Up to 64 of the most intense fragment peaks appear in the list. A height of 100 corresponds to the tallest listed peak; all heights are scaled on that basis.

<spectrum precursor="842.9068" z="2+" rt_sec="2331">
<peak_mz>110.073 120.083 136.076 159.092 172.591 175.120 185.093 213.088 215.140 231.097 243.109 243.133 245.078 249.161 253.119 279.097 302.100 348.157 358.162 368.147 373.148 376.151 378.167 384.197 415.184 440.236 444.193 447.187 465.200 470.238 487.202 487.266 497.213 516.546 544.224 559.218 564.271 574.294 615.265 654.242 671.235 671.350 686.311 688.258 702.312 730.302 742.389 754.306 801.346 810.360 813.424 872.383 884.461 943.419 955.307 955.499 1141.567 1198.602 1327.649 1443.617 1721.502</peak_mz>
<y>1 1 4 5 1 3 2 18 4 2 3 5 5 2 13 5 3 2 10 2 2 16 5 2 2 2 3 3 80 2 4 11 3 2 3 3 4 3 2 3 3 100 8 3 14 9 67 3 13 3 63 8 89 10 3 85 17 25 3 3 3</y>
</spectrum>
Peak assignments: 175.120: y1 +R; 487.266: y5; 574.294: y6 +S; 671.350: y7 +P; 742.389: y8 +A; 813.424: y9 +A; 884.461: y10 +A; 955.499: y11 +A; 1141.567: y12 +W; 1198.602: y13 +G; 1327.649: y14 +E; 243.133: b2 +LE; 358.162: b3 +D; 487.202: b4 +E; 544.224: b5 +G; 730.302: b6 +W; 801.346: b7 +A; 872.383: b8 +A; 943.419: b9 +A; 470.238: y5-NH3; 215.140: a2; 702.312: a6; 185.093: int PS; 245.078: int ED; 302.100: int DEG; 444.193: int EGWA; 159.092: W immonium
Possible sequences:
1. LEDEGWAAAAPSPGSAR [confident, 99%]
Modifications: none; Formula: C72H109N21O26; Calculated mass: 1683.7853 Da; Error: +8.2 ppm; Intensity explained: 72%; Bonds covered: 12 of 16; Protein match: Cdc42 effector protein 4 (CDC42EP4, Q9H3Q1); Location: 281-297; Taxon: Homo sapiens; Neutral mass: 1683.799 Da

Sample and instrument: The sample was sourced from Homo sapiens. Ion dissociation was performed by HCD.